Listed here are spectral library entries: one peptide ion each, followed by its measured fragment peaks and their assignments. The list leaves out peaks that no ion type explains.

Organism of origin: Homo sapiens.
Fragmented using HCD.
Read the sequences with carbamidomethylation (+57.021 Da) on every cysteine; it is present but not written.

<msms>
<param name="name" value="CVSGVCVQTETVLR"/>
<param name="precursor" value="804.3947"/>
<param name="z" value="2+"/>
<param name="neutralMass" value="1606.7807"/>
<x>133.043 175.119 228.134 232.111 260.106 288.203 329.126 347.139 386.150 404.159 475.235 488.320 503.229 617.360 718.406 846.468 945.536 1105.567 1204.639 1261.658 1348.689</x>
<h>0.165 0.106 0.043 1.000 0.377 0.039 0.043 0.156 0.108 0.218 0.134 0.118 0.047 0.038 0.244 0.323 0.307 0.837 0.103 0.272 0.819</h>
<assignment>"a1" "y1" "int(VQ)" "a2" "b2" "y2" "b3-H2O" "b3" "b4-H2O" "b4" "a5" "y4" "b5" "y5" "y6" "y7" "y8" "y9" "y10" "y11" "y12"</assignment>
</msms>
Reliability: near certain